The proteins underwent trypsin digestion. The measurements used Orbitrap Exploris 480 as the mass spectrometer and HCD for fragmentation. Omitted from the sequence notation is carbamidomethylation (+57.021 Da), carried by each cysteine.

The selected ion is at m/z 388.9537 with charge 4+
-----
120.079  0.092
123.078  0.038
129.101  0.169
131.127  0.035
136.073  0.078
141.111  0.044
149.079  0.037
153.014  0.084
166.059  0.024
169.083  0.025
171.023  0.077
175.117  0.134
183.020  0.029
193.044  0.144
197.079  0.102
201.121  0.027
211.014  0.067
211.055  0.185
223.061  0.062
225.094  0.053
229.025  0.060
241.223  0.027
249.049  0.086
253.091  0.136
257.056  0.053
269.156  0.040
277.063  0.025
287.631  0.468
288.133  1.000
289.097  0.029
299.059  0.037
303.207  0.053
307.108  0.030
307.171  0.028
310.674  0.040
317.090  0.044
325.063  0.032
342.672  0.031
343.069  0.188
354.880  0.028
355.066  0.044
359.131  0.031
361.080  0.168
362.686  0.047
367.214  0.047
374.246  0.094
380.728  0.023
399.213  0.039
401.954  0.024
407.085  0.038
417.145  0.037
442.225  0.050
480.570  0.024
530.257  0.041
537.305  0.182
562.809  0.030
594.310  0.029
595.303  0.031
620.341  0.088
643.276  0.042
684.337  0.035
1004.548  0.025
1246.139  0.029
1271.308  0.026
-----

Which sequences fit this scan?
IDHKFDLM[Oxidation]YAKR, very high

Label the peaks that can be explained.
- imm F, 120.079
- imm Y, 136.073
- y1, 175.117
- a2, 201.121
- y4^2+, 269.156
- y2, 303.207
- y5-CH4SO^2+, 310.674
- y5^2+, 342.672
- y6-CH4SO^2+, 367.214
- y3, 374.246
- y6^2+, 399.213
- y10^3+, 442.225
- y11^3+, 480.570
- y8^2+, 530.257
- y4, 537.305
- y9^2+, 594.310
- y5-CH4SO, 620.341
- y5, 684.337

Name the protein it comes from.
Tubulin alpha-2 chain (TUBA2, B9DGT7), residues 391 to 402; number of other genes with the same peptide: 5.

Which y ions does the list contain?
y1, y2, y3, y4, y5, y6, y8, y9, y10 and y11.

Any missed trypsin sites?
Count: 2. Location: after K4 and K11.

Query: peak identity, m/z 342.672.
m/z 342.672 corresponds to y5^2+, i.e. the last 5 residues (MYAKR), charge 2+.